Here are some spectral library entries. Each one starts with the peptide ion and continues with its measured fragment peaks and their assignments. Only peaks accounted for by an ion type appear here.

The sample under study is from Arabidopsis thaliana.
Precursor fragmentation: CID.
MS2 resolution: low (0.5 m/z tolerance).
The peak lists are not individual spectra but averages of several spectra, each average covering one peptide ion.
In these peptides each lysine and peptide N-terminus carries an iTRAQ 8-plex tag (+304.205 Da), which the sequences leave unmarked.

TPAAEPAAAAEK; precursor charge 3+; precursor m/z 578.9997
406.3: 11% <b1>
451.4: 32% <y1>
452.5: 6% <y1 isotope>
481.5: 16% <y7++>
498.4: 6% <b8-H2O++>
507.2: 51% <b8++>
542.9: 100% <b9++>
546.0: 9% <y8++>
556.5: 5% <b3-H2O>
562.5: 24% <y2-H2O>
563.6: 9% <y2-H2O isotope>
569.6: 24% <b10-H2O++>
642.9: 7% <b11++>
651.5: 43% <y3>
652.5: 7% <y3 isotope>
722.5: 10% <y4>
774.5: 21% <b5>
1013.7: 7% <b8>
1084.7: 6% <b9>
Conf.: 99%